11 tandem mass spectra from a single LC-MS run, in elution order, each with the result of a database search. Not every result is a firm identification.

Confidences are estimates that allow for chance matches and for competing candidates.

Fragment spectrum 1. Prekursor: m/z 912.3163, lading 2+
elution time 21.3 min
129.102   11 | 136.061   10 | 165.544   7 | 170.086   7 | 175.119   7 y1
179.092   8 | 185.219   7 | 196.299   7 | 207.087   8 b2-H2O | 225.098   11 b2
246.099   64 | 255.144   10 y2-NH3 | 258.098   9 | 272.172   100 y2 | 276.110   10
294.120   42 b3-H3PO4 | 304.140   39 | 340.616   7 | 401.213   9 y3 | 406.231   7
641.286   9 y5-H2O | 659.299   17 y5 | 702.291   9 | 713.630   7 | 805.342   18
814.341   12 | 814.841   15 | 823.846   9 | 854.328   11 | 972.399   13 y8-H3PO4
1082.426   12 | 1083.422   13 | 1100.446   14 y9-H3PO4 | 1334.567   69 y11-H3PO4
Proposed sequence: HSS[Phospho]PHQS[Phospho]EDEEEPR (0.95)
Theoretical neutral mass: 1822.6197 Da
Source protein: Glycogen [starch] synthase, muscle (Gys1, Q9Z1E4)

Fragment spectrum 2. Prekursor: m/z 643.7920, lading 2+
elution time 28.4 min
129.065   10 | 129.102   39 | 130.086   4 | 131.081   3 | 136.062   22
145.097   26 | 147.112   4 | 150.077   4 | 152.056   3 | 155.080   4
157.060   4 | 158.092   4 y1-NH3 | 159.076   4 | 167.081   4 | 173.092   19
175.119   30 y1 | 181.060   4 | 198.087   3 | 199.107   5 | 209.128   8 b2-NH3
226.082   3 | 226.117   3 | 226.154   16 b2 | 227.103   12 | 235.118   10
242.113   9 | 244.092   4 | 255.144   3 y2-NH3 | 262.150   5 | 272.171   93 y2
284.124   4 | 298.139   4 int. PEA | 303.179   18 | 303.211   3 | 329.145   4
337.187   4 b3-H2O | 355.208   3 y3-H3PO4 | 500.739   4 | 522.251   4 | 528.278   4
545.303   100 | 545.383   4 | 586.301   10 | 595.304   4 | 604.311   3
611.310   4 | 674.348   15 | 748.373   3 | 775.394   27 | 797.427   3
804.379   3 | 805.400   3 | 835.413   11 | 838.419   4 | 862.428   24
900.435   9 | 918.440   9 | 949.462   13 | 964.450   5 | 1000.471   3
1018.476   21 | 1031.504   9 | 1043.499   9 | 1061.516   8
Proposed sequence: KPEASSFST[Phospho]PR (0.65); alternatively KPEAS[Phospho]SFSTPR (0.10); alternatively KPEASS[Phospho]FSTPR (0.05); alternatively KPEASSFS[Phospho]TPR (0.05)
Localization is not certain.
Source protein: Ribosomal L1 domain-containing protein 1 (Rsl1d1, Q8BVY0)

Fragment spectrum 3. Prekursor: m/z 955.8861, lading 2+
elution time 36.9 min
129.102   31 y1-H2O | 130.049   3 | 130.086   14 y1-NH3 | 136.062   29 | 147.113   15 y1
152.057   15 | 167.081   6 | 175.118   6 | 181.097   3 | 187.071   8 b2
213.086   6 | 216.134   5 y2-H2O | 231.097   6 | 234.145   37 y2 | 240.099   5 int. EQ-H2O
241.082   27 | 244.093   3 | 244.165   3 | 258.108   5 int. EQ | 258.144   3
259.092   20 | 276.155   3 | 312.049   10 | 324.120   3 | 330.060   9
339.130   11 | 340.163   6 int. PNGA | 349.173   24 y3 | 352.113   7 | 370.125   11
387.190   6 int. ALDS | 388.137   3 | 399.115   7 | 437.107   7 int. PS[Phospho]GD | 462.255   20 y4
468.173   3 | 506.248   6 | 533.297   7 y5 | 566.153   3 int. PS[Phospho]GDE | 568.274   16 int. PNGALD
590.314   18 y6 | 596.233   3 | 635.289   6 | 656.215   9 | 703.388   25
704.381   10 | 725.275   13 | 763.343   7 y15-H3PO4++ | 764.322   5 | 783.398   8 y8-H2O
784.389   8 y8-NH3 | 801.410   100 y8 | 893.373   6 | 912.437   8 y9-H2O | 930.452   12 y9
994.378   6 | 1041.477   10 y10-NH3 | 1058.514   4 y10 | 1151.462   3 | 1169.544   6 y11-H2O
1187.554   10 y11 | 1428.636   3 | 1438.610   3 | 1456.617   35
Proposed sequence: ADTPS[Phospho]GDEQEPNGALDSK (0.85); alternatively ADT[Phospho]PSGDEQEPNGALDSK (0.10)
Localization is not certain.
Theoretical neutral mass: 1909.7579 Da
Source protein: SRSF protein kinase 1 (Srpk1, O70551)

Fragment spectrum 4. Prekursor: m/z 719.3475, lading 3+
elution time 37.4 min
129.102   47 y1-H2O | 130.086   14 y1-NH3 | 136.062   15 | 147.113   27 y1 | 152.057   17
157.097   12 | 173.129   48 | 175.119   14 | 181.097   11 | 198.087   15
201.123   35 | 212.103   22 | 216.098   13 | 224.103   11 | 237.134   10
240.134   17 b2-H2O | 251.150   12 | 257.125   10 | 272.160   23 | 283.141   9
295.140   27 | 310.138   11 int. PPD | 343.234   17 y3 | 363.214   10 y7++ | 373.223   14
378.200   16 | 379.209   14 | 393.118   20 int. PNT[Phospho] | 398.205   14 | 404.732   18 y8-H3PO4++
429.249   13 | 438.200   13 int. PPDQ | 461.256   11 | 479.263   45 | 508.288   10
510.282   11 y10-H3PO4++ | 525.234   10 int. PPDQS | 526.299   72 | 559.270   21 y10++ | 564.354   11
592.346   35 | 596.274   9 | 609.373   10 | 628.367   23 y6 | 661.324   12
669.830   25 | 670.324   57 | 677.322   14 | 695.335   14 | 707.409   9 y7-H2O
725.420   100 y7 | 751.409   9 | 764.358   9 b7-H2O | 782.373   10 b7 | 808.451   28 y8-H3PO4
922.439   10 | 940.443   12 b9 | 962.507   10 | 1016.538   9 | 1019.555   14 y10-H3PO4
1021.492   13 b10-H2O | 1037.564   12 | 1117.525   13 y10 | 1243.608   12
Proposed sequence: EKSPPDQSAVPNT[Phospho]PPSTPVK (0.90)
Theoretical neutral mass: 2155.0198 Da
Source protein: Alpha-adducin (Add1, Q9QYC0)

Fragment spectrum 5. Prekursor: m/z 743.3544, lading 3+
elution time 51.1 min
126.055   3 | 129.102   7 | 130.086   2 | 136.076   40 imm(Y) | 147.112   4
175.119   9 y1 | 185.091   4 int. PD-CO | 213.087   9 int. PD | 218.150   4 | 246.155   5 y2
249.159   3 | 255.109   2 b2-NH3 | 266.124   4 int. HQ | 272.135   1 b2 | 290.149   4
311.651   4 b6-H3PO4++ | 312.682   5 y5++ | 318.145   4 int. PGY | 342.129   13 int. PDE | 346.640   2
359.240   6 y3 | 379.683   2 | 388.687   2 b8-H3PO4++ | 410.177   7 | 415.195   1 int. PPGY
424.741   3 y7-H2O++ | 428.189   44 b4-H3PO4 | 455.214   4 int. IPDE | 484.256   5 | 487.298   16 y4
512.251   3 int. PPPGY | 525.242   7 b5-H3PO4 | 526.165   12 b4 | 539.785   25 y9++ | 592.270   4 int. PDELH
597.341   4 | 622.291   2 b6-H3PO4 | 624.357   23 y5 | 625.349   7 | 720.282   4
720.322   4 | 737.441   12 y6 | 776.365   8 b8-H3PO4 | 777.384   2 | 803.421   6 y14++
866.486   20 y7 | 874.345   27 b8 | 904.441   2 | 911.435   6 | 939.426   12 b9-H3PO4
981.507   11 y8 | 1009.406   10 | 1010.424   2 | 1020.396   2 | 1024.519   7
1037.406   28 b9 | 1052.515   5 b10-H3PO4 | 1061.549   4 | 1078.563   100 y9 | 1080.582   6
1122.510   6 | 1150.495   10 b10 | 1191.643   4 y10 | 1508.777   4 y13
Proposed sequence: DRSS[Phospho]PPPGYIPDELHQIAR (0.75); alternatively DRS[Phospho]SPPPGYIPDELHQIAR (0.20)
Localization is not certain.
Source protein: mitogen-activated protein kinase kinase kinase (Map3k2, G5E8L8)

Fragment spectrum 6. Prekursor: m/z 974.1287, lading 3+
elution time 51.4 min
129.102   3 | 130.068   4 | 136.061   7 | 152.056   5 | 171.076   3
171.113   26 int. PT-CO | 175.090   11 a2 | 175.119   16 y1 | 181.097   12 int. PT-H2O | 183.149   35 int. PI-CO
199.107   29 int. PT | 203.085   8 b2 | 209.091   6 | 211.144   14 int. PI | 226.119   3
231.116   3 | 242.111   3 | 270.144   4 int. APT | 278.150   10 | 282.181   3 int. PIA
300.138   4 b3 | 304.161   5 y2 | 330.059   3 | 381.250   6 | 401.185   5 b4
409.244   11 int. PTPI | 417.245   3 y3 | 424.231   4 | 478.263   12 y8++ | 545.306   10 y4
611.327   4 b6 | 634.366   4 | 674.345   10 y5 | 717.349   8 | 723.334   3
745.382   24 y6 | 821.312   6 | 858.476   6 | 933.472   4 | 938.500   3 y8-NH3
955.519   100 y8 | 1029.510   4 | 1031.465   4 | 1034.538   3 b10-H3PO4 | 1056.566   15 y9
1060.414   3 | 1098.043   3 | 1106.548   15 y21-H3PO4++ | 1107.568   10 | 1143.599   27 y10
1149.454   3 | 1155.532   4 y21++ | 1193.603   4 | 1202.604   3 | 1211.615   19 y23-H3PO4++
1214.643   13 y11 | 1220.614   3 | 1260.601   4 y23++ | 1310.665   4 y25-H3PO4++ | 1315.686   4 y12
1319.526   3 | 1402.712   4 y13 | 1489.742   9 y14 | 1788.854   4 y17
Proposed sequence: MAPTPIPTRS[Phospho]PSDSSTASTPIAEQIER (0.85); alternatively MAPTPIPT[Phospho]RSPSDSSTASTPIAEQIER (0.10)
Localization is not certain.
Theoretical neutral mass: 2919.3685 Da
Source protein: Drebrin (Dbn1, Q9QXS6)

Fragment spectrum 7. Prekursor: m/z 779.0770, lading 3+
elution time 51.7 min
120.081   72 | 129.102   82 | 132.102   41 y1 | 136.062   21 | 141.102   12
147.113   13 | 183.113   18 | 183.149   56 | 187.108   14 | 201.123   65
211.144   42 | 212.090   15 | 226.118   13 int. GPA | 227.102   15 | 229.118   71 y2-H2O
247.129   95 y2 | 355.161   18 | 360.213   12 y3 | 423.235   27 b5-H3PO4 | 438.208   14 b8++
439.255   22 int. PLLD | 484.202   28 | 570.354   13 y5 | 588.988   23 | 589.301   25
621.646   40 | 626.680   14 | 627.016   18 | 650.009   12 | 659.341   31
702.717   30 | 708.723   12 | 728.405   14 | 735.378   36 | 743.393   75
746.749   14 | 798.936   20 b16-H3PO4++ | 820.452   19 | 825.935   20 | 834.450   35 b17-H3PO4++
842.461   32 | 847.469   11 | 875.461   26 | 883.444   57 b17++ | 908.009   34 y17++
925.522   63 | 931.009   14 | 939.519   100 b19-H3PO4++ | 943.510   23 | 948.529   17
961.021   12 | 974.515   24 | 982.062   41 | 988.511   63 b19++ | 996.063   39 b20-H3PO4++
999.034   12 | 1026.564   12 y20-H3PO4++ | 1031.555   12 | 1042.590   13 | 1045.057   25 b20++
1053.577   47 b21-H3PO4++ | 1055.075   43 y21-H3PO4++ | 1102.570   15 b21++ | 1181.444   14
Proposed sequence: KGPAS[Phospho]PTRPAAPRPTEAPLLDL (0.90)
Theoretical neutral mass: 2334.2097 Da
Source protein: Isoform 6 of Dynamin-1 (Dnm1, P39053-6)

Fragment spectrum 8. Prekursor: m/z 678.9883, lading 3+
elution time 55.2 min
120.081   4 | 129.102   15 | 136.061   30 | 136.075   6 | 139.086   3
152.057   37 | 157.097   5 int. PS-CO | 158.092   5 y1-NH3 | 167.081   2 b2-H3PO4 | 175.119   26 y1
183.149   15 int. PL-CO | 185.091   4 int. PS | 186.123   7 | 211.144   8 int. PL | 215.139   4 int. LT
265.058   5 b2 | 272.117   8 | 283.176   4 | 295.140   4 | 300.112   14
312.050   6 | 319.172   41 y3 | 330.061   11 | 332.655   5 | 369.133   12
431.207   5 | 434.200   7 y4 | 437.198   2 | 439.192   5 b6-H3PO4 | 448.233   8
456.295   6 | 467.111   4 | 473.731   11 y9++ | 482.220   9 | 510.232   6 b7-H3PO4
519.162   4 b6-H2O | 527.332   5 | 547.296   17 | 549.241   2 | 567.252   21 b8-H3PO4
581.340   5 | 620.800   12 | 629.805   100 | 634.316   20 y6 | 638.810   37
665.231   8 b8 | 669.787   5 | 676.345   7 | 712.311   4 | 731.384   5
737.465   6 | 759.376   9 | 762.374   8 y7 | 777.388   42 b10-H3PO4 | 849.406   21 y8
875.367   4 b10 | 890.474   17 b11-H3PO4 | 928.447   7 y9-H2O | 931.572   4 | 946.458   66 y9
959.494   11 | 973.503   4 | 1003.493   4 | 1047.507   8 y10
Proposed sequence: S[Phospho]PSGGAAGPLLTPSQSLDGSR (0.90); alternatively SPS[Phospho]GGAAGPLLTPSQSLDGSR (0.05)
Localization is not certain.
Theoretical neutral mass: 2033.9419 Da
Source protein: BTB/POZ domain-containing protein KCTD12 (Kctd12, Q6WVG3)

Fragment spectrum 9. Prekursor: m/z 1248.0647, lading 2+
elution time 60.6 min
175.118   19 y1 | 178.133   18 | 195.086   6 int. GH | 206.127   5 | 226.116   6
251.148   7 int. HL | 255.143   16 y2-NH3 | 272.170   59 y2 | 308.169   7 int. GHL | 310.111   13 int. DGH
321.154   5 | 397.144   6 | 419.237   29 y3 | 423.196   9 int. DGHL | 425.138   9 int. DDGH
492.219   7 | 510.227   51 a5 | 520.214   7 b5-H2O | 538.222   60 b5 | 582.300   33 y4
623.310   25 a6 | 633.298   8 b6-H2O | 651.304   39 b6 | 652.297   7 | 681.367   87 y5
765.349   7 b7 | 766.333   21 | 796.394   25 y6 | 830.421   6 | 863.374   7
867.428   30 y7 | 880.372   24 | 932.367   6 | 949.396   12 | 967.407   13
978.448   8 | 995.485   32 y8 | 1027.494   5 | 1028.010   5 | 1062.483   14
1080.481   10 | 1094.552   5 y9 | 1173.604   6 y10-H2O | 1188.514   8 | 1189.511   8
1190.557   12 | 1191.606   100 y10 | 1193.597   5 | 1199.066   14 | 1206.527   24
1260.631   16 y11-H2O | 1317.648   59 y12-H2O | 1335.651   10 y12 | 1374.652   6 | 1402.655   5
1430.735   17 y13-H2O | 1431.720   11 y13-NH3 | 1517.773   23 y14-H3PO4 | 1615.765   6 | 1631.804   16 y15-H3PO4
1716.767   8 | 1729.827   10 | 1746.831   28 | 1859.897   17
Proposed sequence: LDDGHLNNS[Phospho]LGSPVQADVYFPR with an M+1 precursor (0.90)
Theoretical neutral mass: 2493.1326 Da

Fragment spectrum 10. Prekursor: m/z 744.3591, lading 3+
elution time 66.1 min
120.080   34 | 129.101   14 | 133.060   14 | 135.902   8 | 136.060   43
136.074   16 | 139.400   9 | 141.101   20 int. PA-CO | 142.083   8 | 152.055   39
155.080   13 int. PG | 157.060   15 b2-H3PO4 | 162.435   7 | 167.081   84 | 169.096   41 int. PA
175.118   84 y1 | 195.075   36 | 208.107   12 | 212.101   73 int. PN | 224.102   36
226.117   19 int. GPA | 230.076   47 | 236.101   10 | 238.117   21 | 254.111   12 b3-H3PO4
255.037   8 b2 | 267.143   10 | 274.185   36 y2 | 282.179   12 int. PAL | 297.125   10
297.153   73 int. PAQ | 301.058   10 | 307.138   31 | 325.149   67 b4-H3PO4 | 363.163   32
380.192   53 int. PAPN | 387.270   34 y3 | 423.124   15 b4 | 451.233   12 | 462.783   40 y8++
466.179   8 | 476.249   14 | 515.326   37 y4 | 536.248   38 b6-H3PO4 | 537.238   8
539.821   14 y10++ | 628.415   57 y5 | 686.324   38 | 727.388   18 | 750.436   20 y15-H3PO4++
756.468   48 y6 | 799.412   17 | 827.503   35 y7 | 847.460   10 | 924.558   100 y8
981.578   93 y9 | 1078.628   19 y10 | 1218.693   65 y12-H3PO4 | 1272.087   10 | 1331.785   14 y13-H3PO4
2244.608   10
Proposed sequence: SS[Phospho]PAPNPALAS[Phospho]PGPAQLQLVR (0.85); alternatively S[Phospho]SPAPNPALAS[Phospho]PGPAQLQLVR (0.10)
Localization is not certain.
Theoretical neutral mass: 2230.0548 Da
Source protein: KN motif and ankyrin repeat domain-containing protein 3 (Kank3, Q9Z1P7)

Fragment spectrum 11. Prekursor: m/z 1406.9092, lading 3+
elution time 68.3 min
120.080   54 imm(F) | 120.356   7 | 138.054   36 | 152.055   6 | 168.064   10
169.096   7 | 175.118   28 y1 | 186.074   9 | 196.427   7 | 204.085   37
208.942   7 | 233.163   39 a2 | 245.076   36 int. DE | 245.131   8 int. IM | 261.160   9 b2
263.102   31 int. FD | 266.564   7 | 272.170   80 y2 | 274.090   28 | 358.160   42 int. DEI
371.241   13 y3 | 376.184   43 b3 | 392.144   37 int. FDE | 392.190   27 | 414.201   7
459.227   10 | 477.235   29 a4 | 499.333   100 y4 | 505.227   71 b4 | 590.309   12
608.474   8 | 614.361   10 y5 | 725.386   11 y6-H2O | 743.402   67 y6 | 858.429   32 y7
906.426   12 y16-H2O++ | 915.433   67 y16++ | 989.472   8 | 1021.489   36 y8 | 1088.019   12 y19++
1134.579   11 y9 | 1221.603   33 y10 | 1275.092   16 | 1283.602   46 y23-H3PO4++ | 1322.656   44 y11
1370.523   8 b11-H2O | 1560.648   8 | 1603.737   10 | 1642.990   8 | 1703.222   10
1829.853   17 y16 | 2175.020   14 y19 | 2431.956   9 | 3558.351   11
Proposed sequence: IFDEIMGC[Carbamidomethyl]FC[Carbamidomethyl]DS[Phospho]PPQS[Phospho]PTFPESGHTSLYDEDKVPR (0.99)
Theoretical neutral mass: 4217.7135 Da
Source protein: Acetyl-CoA carboxylase 1 (Acaca, Q5SWU9)

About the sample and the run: The sample derives from Mus musculus. Lysis in 8 M urea/HEPES with phosphatase inhibitors, reduction with DTT, alkylation with iodoacetamide, immobilized trypsin digestion, AssayMAP Bravo desalting and TiO2 phosphopeptide enrichment; LC-MS/MS on a Q Exactive. Recorded for this sample: extract: phosphopeptides (titanium dioxide enrichment). Digested with trypsin. The instrument used was Q Exactive.